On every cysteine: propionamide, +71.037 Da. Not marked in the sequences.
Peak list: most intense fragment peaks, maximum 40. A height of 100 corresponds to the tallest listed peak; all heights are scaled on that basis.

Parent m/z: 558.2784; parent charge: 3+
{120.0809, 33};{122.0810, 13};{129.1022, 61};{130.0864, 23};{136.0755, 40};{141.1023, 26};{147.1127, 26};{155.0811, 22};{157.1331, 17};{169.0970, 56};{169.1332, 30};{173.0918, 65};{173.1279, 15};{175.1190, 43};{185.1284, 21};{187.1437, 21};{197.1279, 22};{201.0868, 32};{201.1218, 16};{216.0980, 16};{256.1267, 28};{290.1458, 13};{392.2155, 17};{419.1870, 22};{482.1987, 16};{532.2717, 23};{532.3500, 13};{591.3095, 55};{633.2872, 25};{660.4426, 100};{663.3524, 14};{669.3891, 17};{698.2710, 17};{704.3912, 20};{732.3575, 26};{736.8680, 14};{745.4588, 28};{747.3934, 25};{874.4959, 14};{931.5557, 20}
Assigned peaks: no assignments
Best match: unknown
Precursor neutral mass: 1671.813 Da

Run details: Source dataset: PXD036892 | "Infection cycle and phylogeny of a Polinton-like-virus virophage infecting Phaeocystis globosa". Sample details: method: Q Exactive HF. For digestion, trypsin was used. Fragmentation technique: HCD.